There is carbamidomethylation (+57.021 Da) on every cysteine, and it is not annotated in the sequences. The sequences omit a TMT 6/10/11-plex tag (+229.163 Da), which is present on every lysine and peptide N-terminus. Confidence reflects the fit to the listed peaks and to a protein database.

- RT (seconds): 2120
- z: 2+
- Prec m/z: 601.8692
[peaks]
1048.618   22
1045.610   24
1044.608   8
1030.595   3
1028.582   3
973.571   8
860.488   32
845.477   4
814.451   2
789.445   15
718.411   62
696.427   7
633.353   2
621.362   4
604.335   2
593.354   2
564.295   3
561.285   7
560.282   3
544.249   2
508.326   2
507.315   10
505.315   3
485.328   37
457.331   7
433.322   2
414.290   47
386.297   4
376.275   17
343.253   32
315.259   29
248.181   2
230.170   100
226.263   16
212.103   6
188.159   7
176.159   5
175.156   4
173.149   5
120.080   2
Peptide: IAAPNMK
Estimated confidence: 99%
Other contenders: n/a
Calculated monoisotopic mass: 1201.7259 Da
Matched intensity: 74%
Bonds covered: 6 of 6
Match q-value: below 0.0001
Taxon: Homo sapiens
Measured neutral mass: 1201.724 Da
Peak assignments: 212.103 internal PN | 230.170 intact tag | 315.259 a1+ | 343.253 b1+ | 376.275 y1+ | 386.297 a2+ | 414.290 b2+ | 457.331 a3+ | 485.328 b3+ | 507.315 y2+ | 593.354 parent-NH3++ | 604.335 y3-NH3+ | 621.362 y3+ | 696.427 b5+ | 718.411 y4+ | 789.445 y5+ | 860.488 y6+

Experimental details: organism=Homo sapiens. Recorded for this sample: strain: SaOS-2; material: osteosarcoma cells; tmt mix: MST4 overexpression and empty vector control, three replicates each. Digestion: trypsin. Run on Orbitrap Fusion, fragmented with HCD.